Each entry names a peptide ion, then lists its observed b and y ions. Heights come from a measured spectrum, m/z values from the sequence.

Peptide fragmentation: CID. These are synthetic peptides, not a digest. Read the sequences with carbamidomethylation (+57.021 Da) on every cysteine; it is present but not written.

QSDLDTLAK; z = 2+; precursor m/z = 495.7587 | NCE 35
147.11 -- 0.034 = y1
216.10 -- 0.030 = b2
218.15 -- 0.132 = y2
274.16 -- 0.001 = y5++
331.12 -- 0.118 = b3
331.23 -- 0.118 = y3
388.21 -- 0.046 = y7++
431.73 -- 0.006 = y8++
432.28 -- 0.458 = y4
444.21 -- 0.011 = b4
547.31 -- 1.000 = y5
559.24 -- 0.030 = b5
660.28 -- 0.128 = b6
660.39 -- 0.128 = y6
773.37 -- 0.007 = b7
775.42 -- 0.146 = y7
844.40 -- 0.022 = b8
862.45 -- 0.035 = y8

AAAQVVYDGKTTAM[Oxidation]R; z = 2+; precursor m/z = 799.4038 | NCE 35
322.15 -- 0.007 = y2
342.18 -- 0.065 = b4
390.71 -- 0.007 = y7++
393.19 -- 0.020 = y3
441.25 -- 0.171 = b5
448.22 -- 0.011 = y8++
494.24 -- 0.044 = y4
502.26 -- 0.004 = b10++
529.75 -- 0.018 = y9++
540.31 -- 0.223 = b6
579.28 -- 0.047 = y10++
595.29 -- 0.101 = y5
603.31 -- 0.014 = b12++
628.82 -- 0.076 = y11++
638.83 -- 0.011 = b13++
692.85 -- 0.076 = y12++
703.38 -- 0.142 = b7
712.35 -- 0.021 = b14++
723.38 -- 0.053 = y6
728.37 -- 0.137 = y13++
763.89 -- 0.042 = y14++
780.40 -- 1.000 = y7
818.40 -- 0.271 = b8
875.43 -- 0.029 = b9
895.43 -- 0.640 = y8
1003.52 -- 0.032 = b10
1058.49 -- 0.658 = y9
1104.57 -- 0.030 = b11
1157.56 -- 0.429 = y10
1205.62 -- 0.015 = b12
1256.63 -- 0.120 = y11
1276.65 -- 0.013 = b13
1384.69 -- 0.007 = y12
1423.69 -- 0.014 = b14
1455.73 -- 0.005 = y13

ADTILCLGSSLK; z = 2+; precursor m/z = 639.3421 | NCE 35
187.07 -- 0.014 = b2
260.20 -- 0.033 = y2
288.12 -- 0.112 = b3
347.23 -- 0.135 = y3
382.70 -- 0.008 = y7++
401.20 -- 0.154 = b4
434.26 -- 0.333 = y4
439.24 -- 0.043 = y8++
491.28 -- 0.392 = y5
514.29 -- 0.271 = b5
546.31 -- 0.249 = y10++
604.37 -- 0.217 = y6
674.32 -- 0.139 = b6
764.40 -- 0.787 = y7
787.40 -- 0.195 = b7
844.42 -- 0.198 = b8
877.48 -- 1.000 = y8
931.46 -- 0.116 = b9
990.57 -- 0.130 = y9
1018.49 -- 0.029 = b10
1091.61 -- 0.047 = y10
1131.57 -- 0.058 = b11
1206.64 -- 0.001 = y11

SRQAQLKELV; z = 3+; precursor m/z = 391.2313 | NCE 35
118.09 -- 0.034 = y1
186.60 -- 0.002 = b3++
222.12 -- 0.010 = b4++
244.14 -- 0.009 = b2
286.15 -- 0.110 = b5++
301.20 -- 0.015 = y5++
342.69 -- 0.093 = b6++
360.21 -- 0.006 = y3
365.23 -- 0.015 = y6++
372.20 -- 0.022 = b3
400.75 -- 0.005 = y7++
406.74 -- 0.008 = b7++
443.24 -- 0.023 = b4
464.78 -- 0.005 = y8++
471.26 -- 0.075 = b8++
488.31 -- 0.047 = y4
527.80 -- 1.000 = b9++
542.83 -- 0.001 = y9++
571.29 -- 0.022 = b5
601.39 -- 0.104 = y5
684.38 -- 0.028 = b6
729.45 -- 0.007 = y6
812.47 -- 0.001 = b7

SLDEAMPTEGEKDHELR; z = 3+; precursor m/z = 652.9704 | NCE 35
201.12 -- 0.030 = b2
277.66 -- 0.003 = y4++
288.20 -- 0.028 = y2
316.15 -- 0.057 = b3
335.17 -- 0.001 = y5++
399.22 -- 0.005 = y6++
417.25 -- 0.012 = y3
445.19 -- 0.024 = b4
463.74 -- 0.002 = y7++
492.25 -- 0.019 = y8++
516.23 -- 0.034 = b5
554.30 -- 0.038 = y4
556.77 -- 0.007 = y9++
607.29 -- 0.017 = y10++
644.79 -- 0.022 = b12++
647.27 -- 0.018 = b6
669.33 -- 0.012 = y5
702.30 -- 0.001 = b13++
721.34 -- 0.270 = y12++
744.32 -- 0.001 = b7
756.86 -- 0.239 = y13++
770.83 -- 0.003 = b14++
797.43 -- 0.010 = y6
821.38 -- 0.181 = y14++
835.35 -- 0.029 = b15++
845.37 -- 0.003 = b8
878.89 -- 1.000 = y15++
926.47 -- 0.005 = y7
935.44 -- 0.002 = y16++
974.41 -- 0.004 = b9
983.49 -- 0.009 = y8
1031.44 -- 0.001 = b10
1112.53 -- 0.004 = y9
1160.48 -- 0.003 = b11
1310.63 -- 0.001 = y11
1403.60 -- 0.001 = b13